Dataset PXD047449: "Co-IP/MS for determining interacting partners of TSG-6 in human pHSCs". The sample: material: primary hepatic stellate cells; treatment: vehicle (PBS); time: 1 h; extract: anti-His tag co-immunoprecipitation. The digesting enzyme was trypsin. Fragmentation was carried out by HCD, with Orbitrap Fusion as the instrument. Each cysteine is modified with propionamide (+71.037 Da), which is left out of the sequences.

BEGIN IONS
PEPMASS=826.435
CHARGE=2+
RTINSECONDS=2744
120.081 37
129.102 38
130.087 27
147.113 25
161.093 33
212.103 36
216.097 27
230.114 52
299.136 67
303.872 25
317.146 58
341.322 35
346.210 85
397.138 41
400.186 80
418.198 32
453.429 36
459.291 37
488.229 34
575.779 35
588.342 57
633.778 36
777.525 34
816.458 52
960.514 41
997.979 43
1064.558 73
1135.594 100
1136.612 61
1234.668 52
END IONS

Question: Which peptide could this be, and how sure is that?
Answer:
* TSQTVATFLDELAQK: 0.99

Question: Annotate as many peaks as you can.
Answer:
- 120.081: immonium F
- 129.102: y_1-H2O
- 130.087: y_1-NH3
- 147.113: y_1
- 161.093: a_2
- 212.103: int. QT-H2O
- 216.097: int. SQ
- 230.114: int. QT
- 299.136: b_3-H2O
- 317.146: b_3
- 346.210: y_3
- 400.186: b_4-H2O
- 418.198: b_4
- 459.291: y_4
- 588.342: y_5
- 816.458: y_7
- 1064.558: y_9
- 1135.594: y_10
- 1234.668: y_11

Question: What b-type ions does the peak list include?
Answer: b3 and b4.

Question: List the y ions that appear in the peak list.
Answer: y1, y3, y4, y5, y7, y9, y10 and y11.

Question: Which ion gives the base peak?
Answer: Ion y_10 is the peak at m/z 1135.594: the last 10 residues (ATFLDELAQK), charge 1+.